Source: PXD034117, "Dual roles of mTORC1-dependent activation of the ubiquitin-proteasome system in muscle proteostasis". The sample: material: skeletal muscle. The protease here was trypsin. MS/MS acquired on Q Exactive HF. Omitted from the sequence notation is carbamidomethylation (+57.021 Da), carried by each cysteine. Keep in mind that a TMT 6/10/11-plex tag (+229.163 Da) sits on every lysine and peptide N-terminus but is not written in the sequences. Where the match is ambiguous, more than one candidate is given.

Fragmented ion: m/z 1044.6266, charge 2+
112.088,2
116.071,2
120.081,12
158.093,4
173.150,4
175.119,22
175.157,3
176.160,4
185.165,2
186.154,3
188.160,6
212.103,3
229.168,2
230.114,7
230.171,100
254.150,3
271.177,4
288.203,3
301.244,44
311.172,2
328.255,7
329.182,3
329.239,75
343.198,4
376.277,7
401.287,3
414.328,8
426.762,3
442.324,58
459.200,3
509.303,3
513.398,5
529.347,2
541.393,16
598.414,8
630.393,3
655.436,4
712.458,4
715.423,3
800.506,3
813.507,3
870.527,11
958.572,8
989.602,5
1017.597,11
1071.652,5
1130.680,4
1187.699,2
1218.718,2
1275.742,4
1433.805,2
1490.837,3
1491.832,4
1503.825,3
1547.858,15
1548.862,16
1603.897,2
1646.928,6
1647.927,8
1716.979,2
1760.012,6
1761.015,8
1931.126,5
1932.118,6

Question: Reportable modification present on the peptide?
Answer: No, nothing to report.

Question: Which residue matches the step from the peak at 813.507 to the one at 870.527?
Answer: The spacing of 57.020 matches glycine (G), whose residue mass is 57.021.

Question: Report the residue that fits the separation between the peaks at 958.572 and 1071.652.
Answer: gap=113.080; residue=leucine or isoleucine (L/I); residue mass=113.084

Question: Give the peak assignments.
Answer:
175.119 → y(1) +R
288.203 → y(2) +L
401.287 → y(3) +L
529.347 → y(4) +Q
630.393 → y(5) +T
800.506 → y(7) +AV
958.572 → y(9) +GT
1071.652 → y(10) +I
1218.718 → y(11) +F
1275.742 → y(12) +G
1433.805 → y(14) +GT
1490.837 → y(15) +G
1547.858 → y(16) +G
1646.928 → y(17) +V
1760.012 → y(18) +L
329.239 → b(1) +V
442.324 → b(2) +L
541.393 → b(3) +V
598.414 → b(4) +G
655.436 → b(5) +G
712.458 → b(6) +G
813.507 → b(7) +T
870.527 → b(8) +G
1017.597 → b(9) +F
1130.680 → b(10) +I
1187.699 → b(11) +G
158.093 → y(1)-NH3
271.177 → y(2)-NH3
301.244 → a(1)
414.328 → a(2)
513.398 → a(3)
989.602 → a(9)
212.103 → int. TQ-H2O
230.114 → int. TQ
311.172 → int. VTQ-H2O
329.182 → int. VTQ
343.198 → int. TQL
112.088 → imm. R-NH3
120.081 → imm. F
230.171 → cleaved tag
1491.832 → y(15) isotope
1548.862 → y(16) isotope
1647.927 → y(17) isotope
1761.015 → y(18) isotope

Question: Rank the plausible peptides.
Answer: {"VLVGGGTGFIGTAVTQLLR": "very strong"}